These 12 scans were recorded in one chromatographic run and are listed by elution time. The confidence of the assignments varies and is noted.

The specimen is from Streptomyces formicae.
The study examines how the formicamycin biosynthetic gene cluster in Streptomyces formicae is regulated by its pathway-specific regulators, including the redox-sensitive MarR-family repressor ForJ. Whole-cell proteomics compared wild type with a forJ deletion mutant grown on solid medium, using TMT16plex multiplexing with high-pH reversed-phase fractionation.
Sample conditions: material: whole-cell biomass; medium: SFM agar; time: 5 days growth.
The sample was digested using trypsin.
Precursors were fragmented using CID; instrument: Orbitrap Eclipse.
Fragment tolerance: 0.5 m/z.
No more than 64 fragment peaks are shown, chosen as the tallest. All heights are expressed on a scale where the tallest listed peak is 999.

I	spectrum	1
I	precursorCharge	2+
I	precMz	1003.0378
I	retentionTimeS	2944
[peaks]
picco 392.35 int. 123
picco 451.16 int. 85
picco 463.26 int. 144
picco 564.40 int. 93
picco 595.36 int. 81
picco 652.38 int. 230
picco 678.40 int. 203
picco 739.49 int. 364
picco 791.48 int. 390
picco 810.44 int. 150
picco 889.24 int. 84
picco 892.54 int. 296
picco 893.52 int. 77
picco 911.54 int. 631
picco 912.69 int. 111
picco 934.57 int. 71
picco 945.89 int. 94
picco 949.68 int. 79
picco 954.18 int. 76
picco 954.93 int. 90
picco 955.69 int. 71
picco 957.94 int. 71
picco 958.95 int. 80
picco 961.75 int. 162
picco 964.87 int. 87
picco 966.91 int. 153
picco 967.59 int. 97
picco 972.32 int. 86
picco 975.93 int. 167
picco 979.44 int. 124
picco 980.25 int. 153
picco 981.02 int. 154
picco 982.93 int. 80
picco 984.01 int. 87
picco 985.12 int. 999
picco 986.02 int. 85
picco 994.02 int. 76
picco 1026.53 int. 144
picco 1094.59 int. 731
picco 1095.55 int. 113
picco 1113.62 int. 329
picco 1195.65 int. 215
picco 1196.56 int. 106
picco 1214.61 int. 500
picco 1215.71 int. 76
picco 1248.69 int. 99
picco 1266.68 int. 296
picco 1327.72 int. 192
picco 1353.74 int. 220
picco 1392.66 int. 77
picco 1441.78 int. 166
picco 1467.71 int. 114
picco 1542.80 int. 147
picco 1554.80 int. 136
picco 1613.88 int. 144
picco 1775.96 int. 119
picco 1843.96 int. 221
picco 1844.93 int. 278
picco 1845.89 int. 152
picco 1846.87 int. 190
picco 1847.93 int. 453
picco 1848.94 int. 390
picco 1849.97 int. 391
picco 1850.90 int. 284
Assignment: [TMTpro]-SATNLTSDTASGGSK[TMTpro]
Estimated probability: 0.99
Mods: a TMTpro tag on the N-terminus and a TMTpro tag on K15; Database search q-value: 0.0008; Specificity: one end was not made by the enzyme
Peak identities: b8 = 1094.59; y7 = 911.54; y10 = 1214.61; b5 = 791.48; y5 = 739.49; y9 = 1113.62; b6 = 892.54; b10 = 1266.68; y4 = 652.38; b11 = 1353.74; b9 = 1195.65; b4 = 678.40; y11 = 1327.72; y12 = 1441.78; y6 = 810.44; y13 = 1542.80; y8 = 1026.53; b2 = 463.26; y14 = 1613.88; b14 = 1554.80; b7 = 979.44; b1 = 392.35; b13 = 1467.71; y7 iso1 = 912.69; b9 iso1 = 1196.56; b10-H2O = 1248.69; b3 = 564.40; y3 = 595.36; b12-H2O = 1392.66; y10 iso1 = 1215.71; precursor-H2O++ = 994.02

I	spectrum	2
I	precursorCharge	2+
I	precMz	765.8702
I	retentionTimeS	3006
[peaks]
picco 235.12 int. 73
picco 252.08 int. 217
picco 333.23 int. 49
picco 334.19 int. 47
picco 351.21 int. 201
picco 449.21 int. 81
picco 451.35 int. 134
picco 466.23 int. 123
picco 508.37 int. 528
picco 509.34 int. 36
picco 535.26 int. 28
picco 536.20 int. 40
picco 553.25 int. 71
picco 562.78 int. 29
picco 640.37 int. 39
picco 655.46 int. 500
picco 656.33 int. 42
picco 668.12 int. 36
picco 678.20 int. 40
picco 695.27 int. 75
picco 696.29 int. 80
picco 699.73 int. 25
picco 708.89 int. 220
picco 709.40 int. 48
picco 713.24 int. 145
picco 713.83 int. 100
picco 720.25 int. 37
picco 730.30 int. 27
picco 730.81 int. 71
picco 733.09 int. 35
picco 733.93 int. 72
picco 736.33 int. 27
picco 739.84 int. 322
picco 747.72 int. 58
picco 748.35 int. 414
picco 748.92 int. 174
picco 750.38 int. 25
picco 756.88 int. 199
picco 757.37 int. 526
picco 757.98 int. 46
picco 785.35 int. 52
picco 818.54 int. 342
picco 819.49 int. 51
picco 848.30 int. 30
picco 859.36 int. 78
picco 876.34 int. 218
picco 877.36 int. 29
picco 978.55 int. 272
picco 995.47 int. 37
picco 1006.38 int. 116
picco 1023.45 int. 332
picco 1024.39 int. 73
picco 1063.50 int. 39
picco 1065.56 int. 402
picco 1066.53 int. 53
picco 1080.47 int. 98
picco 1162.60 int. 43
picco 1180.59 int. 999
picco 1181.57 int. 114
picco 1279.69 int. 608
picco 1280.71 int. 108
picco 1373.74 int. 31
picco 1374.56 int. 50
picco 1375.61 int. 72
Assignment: NHVDSC[Carbamidomethyl]YFGK[TMTpro]
Estimated probability: 0.99
Mods: carbamidomethylation on C6 and a TMTpro tag on K10
Peak identities: y7 = 1180.59; y8 = 1279.69; y2 = 508.37; y3 = 655.46; y6 = 1065.56; y4 = 818.54; b8 = 1023.45; y5 = 978.55; y9++ = 708.89; b7 = 876.34; b2 = 252.08; b3 = 351.21; precursor-H2O++ = 756.88; b6 = 713.24; y1 = 451.35; b4 = 466.23; b8-NH3 = 1006.38; y7 iso1 = 1181.57; y8 iso1 = 1280.71; b9 = 1080.47; b4-NH3 = 449.21; b6-NH3 = 696.29; b7-NH3 = 859.36; b6-H2O = 695.27; b2-NH3 = 235.12; b8 iso1 = 1024.39; b5 = 553.25; y6 iso1 = 1066.53; y4 iso1 = 819.49; b3-H2O = 333.23; y7-H2O = 1162.60; y3 iso1 = 656.33; b5-NH3 = 536.20; b9-NH3 = 1063.50; y8++ = 640.37; a8 = 995.47; y2 iso1 = 509.34; b7 iso1 = 877.36; b5-H2O = 535.26

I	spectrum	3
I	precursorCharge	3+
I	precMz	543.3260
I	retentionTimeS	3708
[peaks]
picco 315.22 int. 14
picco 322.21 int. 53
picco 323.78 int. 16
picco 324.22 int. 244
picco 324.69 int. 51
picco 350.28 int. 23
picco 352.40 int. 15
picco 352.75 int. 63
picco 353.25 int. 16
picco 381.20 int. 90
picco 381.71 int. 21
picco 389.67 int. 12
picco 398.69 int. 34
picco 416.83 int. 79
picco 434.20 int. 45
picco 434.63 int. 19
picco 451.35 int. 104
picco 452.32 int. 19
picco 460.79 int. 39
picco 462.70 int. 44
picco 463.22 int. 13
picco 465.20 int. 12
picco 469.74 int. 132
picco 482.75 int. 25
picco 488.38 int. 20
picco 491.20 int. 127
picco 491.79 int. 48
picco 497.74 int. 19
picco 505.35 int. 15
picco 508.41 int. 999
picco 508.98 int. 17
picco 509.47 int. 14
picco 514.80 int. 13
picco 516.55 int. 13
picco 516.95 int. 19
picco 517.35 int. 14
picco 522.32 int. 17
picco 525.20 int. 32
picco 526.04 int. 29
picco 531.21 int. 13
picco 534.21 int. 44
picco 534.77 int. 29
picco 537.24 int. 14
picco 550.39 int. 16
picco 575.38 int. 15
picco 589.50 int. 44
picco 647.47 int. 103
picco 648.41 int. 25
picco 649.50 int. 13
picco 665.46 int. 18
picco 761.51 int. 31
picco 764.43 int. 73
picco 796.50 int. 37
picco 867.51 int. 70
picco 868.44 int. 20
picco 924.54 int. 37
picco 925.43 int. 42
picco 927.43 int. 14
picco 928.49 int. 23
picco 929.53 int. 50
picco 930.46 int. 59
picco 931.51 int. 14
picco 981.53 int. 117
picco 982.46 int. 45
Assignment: [TMTpro]-YNTIAGGPVK[TMTpro]
Estimated probability: 0.99
Mods: a TMTpro tag on the N-terminus and a TMTpro tag on K10; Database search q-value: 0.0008; Specificity: one end was not made by the enzyme
Peak identities: y3++ = 324.22; b7++ = 491.20; b7 = 981.53; y1 = 451.35; y3 = 647.47; y5++ = 381.20; y6++ = 416.83; b5 = 867.51; y4++ = 352.75; b7 iso1 = 982.46; b9++ = 589.50; b6 = 924.54; b4 = 796.50; y5 = 761.51; y3 iso1 = 648.41; b5 iso1 = 868.44; y1 iso1 = 452.32

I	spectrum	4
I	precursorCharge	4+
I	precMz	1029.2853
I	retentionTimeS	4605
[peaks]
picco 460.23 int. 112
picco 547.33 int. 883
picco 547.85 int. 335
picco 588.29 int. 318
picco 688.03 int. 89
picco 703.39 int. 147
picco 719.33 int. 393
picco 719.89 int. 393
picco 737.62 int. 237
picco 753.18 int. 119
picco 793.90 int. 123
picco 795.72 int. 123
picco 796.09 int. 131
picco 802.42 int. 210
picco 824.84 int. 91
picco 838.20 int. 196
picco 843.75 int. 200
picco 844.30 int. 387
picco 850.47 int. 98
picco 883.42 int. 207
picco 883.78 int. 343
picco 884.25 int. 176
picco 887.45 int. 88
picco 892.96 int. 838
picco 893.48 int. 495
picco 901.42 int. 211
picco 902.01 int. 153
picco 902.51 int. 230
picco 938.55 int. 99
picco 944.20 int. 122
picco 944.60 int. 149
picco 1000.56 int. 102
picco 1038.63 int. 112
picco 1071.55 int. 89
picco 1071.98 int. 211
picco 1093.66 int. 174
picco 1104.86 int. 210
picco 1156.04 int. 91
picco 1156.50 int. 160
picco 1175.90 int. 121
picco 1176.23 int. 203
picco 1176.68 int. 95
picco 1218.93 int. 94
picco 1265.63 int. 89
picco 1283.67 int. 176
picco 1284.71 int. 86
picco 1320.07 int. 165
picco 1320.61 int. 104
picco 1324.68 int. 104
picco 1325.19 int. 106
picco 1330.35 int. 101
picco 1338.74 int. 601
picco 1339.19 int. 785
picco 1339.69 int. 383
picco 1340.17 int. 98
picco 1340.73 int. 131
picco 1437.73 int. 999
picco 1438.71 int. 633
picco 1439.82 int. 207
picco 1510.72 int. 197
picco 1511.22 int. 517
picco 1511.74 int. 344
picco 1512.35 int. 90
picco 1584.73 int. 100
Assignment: [TMTpro]-SK[TMTpro]PGDPALVLTN[Deamidated]GHC[Carbamidomethyl]VESGFPGPGEVVVDQPSTR at M+1
Estimated probability: 0.90
Mods: a TMTpro tag on the N-terminus, a TMTpro tag on K2, deamidation on N12 and carbamidomethylation on C15
Peak identities: y14 = 1437.73; b5++ = 547.33; b20+++ = 892.96; b20++ = 1339.19; y14 iso1 = 1438.71; y29++ = 1511.22; a3 = 893.48; y14++ = 719.33; y5 = 588.29; b9++ = 737.62; y8 = 901.42; b27+++ = 1104.86; y7 = 802.42; y8-H2O = 883.42; b29+++ = 1176.23; y12 = 1283.67; b5 = 1093.66; y22++ = 1156.50; b12++ = 902.01; y6 = 703.39; b17+++ = 796.09; b10++ = 793.90; y4 = 460.23; b25+++ = 1038.63; y25++ = 1320.61; y9 = 1000.56; y15 = 1584.73; b30+++ = 1218.93; y12-H2O or b19++ = 1265.63; b8++ = 688.03; y12 iso1 = 1284.71

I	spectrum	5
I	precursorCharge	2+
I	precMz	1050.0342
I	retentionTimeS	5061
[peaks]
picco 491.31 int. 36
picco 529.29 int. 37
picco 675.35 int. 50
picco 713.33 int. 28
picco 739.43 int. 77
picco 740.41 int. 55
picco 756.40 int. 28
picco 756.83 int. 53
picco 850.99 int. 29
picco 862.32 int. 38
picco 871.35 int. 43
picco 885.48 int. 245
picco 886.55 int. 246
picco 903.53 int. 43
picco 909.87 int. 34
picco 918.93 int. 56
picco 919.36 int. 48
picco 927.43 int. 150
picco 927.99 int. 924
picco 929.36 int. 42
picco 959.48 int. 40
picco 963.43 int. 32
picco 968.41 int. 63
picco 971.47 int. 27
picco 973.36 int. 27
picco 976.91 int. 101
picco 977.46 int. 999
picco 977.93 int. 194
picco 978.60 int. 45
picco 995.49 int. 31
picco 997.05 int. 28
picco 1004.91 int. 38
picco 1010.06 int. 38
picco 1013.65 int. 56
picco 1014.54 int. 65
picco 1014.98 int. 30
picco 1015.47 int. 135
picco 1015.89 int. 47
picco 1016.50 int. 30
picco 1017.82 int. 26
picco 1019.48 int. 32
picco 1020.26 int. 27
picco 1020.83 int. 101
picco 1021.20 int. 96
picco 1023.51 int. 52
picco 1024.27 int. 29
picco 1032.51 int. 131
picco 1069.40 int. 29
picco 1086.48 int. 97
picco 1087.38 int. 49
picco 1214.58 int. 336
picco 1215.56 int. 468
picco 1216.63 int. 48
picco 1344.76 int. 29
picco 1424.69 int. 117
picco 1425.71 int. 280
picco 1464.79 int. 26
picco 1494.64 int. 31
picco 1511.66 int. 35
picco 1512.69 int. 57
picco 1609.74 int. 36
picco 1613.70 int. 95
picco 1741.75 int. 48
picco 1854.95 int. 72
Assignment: [TMTpro]-WTYDSEQPLSTQLVQ
Estimated probability: 0.90
Mods: a TMTpro tag on the N-terminus; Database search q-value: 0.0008; Specificity: one end was not made by the enzyme
Peak identities: b7 = 1214.58; y8 = 885.48; b9 = 1424.69; b6 = 1086.48; y9 = 1013.65; y6 = 675.35; b6 iso1 = 1087.38; b1 = 491.31; b10 = 1511.66; y9-H2O = 995.49; b10-NH3 = 1494.64; y12 = 1344.76

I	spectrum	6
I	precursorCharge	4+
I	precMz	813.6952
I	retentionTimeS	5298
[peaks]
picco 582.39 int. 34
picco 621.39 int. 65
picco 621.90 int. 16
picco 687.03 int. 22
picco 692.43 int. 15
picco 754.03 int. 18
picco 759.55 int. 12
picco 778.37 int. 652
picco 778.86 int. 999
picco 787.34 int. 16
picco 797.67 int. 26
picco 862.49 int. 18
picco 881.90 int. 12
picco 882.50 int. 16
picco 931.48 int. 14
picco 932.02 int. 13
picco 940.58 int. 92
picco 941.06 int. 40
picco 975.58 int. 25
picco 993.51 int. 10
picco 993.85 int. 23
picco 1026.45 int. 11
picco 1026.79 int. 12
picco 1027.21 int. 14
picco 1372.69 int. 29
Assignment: [TMTpro]-WK[TMTpro]PPGADAFTTVPNSVLSTDADVVR
Estimated probability: 0.60
Alternative assignments: other 0.40
Peak identities: y15-H2O++ or y15-NH3++ = 778.37; b12++ = 940.58; y13 = 1372.69; y9 = 975.58; y13++ = 687.03

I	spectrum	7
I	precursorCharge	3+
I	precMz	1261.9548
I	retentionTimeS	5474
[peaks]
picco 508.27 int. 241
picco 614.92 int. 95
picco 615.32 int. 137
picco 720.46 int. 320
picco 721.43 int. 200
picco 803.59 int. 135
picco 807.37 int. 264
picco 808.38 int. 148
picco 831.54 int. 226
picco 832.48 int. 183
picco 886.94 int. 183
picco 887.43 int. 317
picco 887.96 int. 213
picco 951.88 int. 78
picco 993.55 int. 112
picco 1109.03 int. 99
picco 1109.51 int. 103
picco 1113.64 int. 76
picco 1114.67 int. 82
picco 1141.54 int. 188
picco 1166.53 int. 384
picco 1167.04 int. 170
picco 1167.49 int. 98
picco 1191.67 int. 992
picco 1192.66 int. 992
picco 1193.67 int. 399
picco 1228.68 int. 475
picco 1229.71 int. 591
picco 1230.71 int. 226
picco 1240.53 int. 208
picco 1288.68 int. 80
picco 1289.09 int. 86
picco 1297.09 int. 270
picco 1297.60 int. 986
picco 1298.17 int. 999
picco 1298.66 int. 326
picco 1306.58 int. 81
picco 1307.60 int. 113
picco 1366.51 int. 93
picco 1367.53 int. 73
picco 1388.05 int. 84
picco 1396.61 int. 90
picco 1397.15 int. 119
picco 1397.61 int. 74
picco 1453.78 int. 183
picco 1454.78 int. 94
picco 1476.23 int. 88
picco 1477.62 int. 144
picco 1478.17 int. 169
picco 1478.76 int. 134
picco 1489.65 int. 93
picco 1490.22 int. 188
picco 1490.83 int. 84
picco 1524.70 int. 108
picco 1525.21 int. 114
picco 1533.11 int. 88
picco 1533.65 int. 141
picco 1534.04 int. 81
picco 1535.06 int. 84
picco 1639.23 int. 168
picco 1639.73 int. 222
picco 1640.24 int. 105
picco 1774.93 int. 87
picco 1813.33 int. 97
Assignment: [TMTpro]-RVTGLPGQDGPFQDGAWEDFDPTWSPDGK[TMTpro]
Estimated probability: 0.90
Mods: a TMTpro tag on the N-terminus and a TMTpro tag on K29; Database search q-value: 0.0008; Specificity: one end was not made by the enzyme
Peak identities: y8 = 1191.67; b21++ = 1297.60; b9 = 1228.68; b19++ = 1166.53; y4 = 720.46; b14++ = 887.43; y5 = 807.37; y2 = 508.27; b5 = 831.54; y10 = 1453.78; b27++ = 1639.23; y5 iso1 = 808.38; y24++ = 1477.62; y25++ = 1533.65; b9++ = 615.32; a5 = 803.59; y6 = 993.55; y25-H2O++ or b25-NH3++ = 1524.70; b18++ = 1109.03; y10 iso1 = 1454.78; b24++ = 1489.65; b23++ = 1396.61; y9 = 1306.58; b8 = 1113.64

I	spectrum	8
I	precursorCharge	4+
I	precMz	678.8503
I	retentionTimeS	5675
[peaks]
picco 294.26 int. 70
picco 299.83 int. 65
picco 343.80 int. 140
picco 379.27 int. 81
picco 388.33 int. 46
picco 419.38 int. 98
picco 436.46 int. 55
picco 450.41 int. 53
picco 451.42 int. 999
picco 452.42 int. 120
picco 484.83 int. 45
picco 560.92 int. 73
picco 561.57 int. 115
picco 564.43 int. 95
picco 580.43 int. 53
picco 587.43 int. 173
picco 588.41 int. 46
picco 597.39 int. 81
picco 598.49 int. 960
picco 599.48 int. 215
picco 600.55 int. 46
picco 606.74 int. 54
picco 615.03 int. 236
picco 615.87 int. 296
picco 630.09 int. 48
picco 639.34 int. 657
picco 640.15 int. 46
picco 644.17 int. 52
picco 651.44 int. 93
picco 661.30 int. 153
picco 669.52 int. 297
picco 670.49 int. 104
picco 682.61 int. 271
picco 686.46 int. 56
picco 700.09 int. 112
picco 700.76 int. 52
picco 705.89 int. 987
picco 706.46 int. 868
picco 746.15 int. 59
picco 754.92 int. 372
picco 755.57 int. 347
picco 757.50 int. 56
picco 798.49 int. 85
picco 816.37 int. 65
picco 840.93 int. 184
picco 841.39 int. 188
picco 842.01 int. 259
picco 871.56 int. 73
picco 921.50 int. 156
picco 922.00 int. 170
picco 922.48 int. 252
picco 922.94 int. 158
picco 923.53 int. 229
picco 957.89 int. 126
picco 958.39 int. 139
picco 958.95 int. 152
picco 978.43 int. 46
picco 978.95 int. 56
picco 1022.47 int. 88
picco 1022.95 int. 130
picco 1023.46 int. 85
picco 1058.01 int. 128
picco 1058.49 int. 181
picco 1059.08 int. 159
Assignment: [TMTpro]-NPAVANPLGEEFDYAEAFK[TMTpro] and a sodium ion in place of a proton (+21.982 Da), position not fixed by the fragments
Estimated probability: 0.90
Peak identities: y1 = 451.42; y2 = 598.49; y3 = 669.52; b14++ = 922.48; y2 iso1 = 599.48; b13++ = 841.39; b17++ = 1058.49; b3 = 587.43; y13++ = 921.50; b15++ = 958.39; b16++ = 1022.95; y1 iso1 = 452.42; y3 iso1 = 670.49; b1 = 419.38; y3-H2O = 651.44; y4 = 798.49; b6 = 871.56; b9-H2O++ = 560.92; y11++ = 816.37; y2++ = 299.83; b5 = 757.50; b4 = 686.46; y2-H2O = 580.43; y14++ = 978.43; b3 iso1 = 588.41

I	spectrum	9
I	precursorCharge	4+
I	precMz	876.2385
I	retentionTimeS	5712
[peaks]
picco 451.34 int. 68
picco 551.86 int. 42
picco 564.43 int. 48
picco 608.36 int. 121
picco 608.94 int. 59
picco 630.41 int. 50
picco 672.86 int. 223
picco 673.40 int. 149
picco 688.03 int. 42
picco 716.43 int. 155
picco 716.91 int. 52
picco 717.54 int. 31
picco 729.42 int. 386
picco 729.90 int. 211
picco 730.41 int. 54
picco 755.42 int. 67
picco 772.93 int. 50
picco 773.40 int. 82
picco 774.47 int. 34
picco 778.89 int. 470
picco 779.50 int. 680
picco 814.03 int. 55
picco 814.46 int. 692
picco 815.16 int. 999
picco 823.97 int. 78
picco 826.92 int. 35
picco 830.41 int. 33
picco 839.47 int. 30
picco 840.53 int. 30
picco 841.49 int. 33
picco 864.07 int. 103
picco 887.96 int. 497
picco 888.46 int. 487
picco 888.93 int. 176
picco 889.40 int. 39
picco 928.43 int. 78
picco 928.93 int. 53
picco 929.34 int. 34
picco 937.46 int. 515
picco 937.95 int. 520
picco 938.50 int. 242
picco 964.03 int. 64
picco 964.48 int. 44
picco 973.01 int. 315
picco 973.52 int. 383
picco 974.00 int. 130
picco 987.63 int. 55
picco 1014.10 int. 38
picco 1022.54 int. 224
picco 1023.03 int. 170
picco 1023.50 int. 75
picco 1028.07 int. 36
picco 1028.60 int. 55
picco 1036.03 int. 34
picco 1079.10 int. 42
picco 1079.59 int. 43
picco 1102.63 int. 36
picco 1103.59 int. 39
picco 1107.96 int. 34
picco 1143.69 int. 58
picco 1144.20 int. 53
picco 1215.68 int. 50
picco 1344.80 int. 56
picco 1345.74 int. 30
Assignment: [TMTpro]-ALLEQGADIEIVAVN[Deamidated]DLGDTATTAHLLK[TMTpro] at M+1
Estimated probability: 0.90
Mods: a TMTpro tag on the N-terminus, deamidation on N15 and a TMTpro tag on K28
Peak identities: y4 = 814.46; y15++ = 937.95; y14++ = 887.96; b11++ = 729.42; y16++ = 973.52; y17++ = 1022.54; b10++ = 672.86; y11++ = 716.43; b9++ = 608.36; b14++ = 864.07; y12++ = 773.40; y1 = 451.34; y19++ = 1143.69; b10 = 1344.80; b7 = 987.63; b9 = 1215.68; y2 = 564.43; y18++ = 1079.10; b8 = 1102.63; b5-H2O = 841.49; b10 iso1 = 1345.74

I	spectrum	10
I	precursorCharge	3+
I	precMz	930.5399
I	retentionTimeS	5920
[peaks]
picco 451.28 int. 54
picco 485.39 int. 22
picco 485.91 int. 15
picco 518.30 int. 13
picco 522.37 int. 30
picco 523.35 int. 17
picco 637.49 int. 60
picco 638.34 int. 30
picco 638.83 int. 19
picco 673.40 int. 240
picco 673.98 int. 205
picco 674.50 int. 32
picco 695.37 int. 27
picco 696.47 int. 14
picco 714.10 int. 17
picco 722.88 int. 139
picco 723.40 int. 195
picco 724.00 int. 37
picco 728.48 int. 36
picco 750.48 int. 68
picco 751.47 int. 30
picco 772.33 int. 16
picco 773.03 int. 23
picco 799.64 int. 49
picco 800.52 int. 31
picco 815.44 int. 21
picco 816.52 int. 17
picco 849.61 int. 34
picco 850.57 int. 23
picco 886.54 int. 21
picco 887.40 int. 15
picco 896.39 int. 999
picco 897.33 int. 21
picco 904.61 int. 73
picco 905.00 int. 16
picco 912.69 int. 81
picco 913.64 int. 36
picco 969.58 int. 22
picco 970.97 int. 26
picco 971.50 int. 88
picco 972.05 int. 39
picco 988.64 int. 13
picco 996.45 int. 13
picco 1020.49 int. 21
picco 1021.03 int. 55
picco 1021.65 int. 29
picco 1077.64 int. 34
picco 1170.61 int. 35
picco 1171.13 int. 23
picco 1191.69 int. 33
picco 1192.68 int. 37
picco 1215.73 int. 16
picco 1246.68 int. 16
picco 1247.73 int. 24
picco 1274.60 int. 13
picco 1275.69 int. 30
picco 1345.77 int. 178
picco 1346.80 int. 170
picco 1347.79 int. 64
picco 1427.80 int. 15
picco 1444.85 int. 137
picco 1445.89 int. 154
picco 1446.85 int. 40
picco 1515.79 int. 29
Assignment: [TMTpro]-VGGPIAIGYNVPGVDNLVLDAK[TMTpro]
Estimated probability: 0.99
Mods: a TMTpro tag on the N-terminus and a TMTpro tag on K22; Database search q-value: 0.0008; Specificity: one end was not made by the enzyme
Peak identities: b11++ = 673.40; y11++ = 723.40; b11 = 1345.77; b11 iso1 = 1346.80; y11 iso1 = 1445.89; y11 = 1444.85; b17++ = 971.50; b7 = 912.69; y3 = 637.49; y1 = 451.28; b6 = 799.64; b7 iso1 = 913.64; b5 = 728.48; y5 = 849.61; y8 = 1191.69; b6 iso1 = 800.52; y2 = 522.37; y3 iso1 = 638.34; y5 iso1 = 850.57; b8 = 969.58; b10 = 1246.68; b3 = 518.30

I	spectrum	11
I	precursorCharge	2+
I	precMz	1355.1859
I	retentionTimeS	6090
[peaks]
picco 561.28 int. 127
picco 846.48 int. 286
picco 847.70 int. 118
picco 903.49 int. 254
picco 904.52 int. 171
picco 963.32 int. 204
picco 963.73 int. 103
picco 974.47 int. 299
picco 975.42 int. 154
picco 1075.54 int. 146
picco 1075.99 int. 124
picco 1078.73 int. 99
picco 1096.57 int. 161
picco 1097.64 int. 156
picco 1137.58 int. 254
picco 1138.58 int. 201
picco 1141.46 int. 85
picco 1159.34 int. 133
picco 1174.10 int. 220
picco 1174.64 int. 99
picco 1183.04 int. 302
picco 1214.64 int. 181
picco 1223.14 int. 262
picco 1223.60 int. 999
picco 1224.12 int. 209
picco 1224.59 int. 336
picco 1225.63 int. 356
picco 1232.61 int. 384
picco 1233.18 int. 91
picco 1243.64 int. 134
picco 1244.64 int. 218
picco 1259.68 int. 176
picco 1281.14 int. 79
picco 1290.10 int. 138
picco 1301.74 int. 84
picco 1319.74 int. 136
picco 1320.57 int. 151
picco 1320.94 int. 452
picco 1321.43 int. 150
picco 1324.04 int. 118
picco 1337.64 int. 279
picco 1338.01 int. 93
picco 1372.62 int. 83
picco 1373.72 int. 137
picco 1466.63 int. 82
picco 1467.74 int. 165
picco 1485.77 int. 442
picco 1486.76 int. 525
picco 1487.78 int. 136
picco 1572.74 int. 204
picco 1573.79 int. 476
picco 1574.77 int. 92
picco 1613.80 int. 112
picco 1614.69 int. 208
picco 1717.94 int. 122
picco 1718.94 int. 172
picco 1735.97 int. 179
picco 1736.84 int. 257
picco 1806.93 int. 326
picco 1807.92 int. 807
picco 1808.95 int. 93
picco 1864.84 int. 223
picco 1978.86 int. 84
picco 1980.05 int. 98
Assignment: [TMTpro]-QTAGAISYFELSYAGDGINTVDL
Estimated probability: 0.90
Mods: a TMTpro tag on the N-terminus; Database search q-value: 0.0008; Specificity: one end was not made by the enzyme
Peak identities: b11 = 1485.77; b9-H2O = 1225.63; y12 = 1224.59; b14 = 1806.93; y10 = 974.47; b6 or y8 = 846.48; y13 = 1337.64; y9 = 903.49; y11 = 1137.58; b12 = 1572.74; y11 iso1 = 1138.58; b13 = 1735.97; b13-NH3 = 1718.94; y9 iso1 = 904.52; b11-H2O = 1467.74; b8 = 1096.57; y10 iso1 = 975.42; b9 = 1243.64; y5 = 561.28; b13-H2O = 1717.94; y15 = 1613.80; b8-H2O = 1078.73; b16 iso1 = 1980.05; b16 = 1978.86; b10 = 1372.62; y14 = 1466.63

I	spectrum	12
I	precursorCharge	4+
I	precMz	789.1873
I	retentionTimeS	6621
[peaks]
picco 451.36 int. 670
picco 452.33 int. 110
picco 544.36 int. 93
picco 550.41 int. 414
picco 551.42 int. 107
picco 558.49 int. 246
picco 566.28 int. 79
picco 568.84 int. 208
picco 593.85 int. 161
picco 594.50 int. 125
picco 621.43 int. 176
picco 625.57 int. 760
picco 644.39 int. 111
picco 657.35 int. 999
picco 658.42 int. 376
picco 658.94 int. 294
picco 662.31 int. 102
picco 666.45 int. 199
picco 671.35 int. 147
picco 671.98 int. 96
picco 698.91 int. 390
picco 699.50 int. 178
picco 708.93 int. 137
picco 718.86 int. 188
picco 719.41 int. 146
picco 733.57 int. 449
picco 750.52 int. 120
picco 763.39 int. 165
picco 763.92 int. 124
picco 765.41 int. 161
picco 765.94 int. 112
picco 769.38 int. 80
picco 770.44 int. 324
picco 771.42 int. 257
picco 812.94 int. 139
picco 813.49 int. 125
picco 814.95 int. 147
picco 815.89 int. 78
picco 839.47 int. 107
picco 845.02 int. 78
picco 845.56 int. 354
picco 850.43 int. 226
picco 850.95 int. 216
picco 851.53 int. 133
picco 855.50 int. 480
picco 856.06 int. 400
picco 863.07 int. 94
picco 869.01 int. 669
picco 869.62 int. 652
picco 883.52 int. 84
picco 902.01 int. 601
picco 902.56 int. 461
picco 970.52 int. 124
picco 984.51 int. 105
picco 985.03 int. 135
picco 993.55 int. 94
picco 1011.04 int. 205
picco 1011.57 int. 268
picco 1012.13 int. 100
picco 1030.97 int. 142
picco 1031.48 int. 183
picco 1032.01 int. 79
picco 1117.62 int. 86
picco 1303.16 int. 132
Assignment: [TMTpro]-TLFPTEFNSIAVIETAPFVEAVK[TMTpro] and a sodium ion in place of a proton (+21.982 Da), position not fixed by the fragments
Estimated probability: 0.90
Peak identities: y1 = 451.36; b13++ = 869.62; y2 = 550.41; y7++ = 558.49; y13++ = 850.43; b3 = 666.45; y3 = 621.43; b4 or b11++ = 763.39; y11++ = 765.41; y8++ = 593.85; y12++ = 814.95; b12++ = 812.94; y10++ = 708.93; b15++ = 985.03; b21++ = 1303.16; y9++ = 644.39; y1 iso1 = 452.33; y2 iso1 = 551.42; b6 = 993.55